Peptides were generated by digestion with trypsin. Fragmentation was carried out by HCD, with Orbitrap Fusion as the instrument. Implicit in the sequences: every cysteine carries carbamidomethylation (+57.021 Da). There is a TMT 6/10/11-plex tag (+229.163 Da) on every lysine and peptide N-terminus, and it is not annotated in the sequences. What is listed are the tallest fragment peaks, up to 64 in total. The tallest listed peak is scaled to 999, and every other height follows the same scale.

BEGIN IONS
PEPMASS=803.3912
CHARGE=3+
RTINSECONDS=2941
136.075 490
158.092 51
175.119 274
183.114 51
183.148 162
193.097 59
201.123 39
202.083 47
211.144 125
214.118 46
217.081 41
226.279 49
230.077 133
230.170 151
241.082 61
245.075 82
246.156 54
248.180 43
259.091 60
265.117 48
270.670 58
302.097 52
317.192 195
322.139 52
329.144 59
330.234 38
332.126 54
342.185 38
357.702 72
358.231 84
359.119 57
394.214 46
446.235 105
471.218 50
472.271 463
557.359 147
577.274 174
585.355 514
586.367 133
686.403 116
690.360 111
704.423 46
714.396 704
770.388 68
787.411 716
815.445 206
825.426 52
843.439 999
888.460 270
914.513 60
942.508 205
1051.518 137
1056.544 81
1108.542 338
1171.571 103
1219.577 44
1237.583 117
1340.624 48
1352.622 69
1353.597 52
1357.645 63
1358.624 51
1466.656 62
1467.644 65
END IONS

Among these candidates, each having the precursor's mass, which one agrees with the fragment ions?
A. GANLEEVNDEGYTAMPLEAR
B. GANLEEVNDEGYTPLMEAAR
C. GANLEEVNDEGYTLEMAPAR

It is B, GANLEEVNDEGYTPLMEAAR. Matched b and y ions stand at 19 for A, 23 for B and 19 for C.

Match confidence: firm, 99%
Peak annotations:
843.439  b6
787.411  y7
714.396  b5
585.355  b4
136.075  imm(Y)
472.271  b3
1108.542  y10
175.119  y1
888.460  y8
815.445  a6
942.508  b7
317.192  y3
577.274  y5
183.148  internal PL-CO
230.170  cleaved tag
557.359  a4
1051.518  y9
230.077  internal ND
211.144  internal PL
1237.583  y11
686.403  a5
690.360  y6
446.235  y4
1171.571  b9
358.231  b2
245.075  internal DE
1056.544  b8
1352.622  y12
770.388  y7-NH3
1357.645  b11
1466.656  y13
241.082  internal EE-H2O
259.091  internal EE
914.513  a7
329.144  internal VND
359.119  internal NDE
246.156  y2
332.126  internal MEA
322.139  internal GYT
302.097  internal DEG
825.426  b6-H2O
158.092  y1-NH3
1340.624  b11-NH3
265.117  internal YT
202.083  internal ND-CO
214.118  internal VN
394.214  y7²⁺
1219.577  y11-H2O
217.081  internal DE-CO
330.234  a2
342.185  internal PLM